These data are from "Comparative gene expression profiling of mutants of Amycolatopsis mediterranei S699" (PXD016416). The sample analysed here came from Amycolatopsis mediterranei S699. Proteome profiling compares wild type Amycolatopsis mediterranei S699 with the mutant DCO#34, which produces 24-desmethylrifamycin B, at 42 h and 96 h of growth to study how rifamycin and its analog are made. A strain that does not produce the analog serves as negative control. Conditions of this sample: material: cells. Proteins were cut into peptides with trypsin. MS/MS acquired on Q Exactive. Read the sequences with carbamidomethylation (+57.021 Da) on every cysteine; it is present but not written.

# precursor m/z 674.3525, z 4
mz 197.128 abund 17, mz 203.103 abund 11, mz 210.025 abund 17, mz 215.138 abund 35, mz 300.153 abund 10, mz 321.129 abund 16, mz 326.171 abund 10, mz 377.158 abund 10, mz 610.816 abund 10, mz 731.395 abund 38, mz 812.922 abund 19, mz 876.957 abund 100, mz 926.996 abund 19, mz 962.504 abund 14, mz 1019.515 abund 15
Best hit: LTEAEIDAVGAYIQAHGGGIQRPAEK
How sure: 60%
Alternatives: anything else (prob. 40%)
Measured neutral mass: 2693.381 Da
Fragment matches: [(876.96, "y17²⁺"), (731.40, "y14²⁺"), (215.14, "b2"), (812.92, "y15²⁺"), (197.13, "b2-H2O"), (1019.52, "y20²⁺"), (610.82, "y12²⁺"), (300.15, "internal-IDA"), (326.17, "b3-H2O")]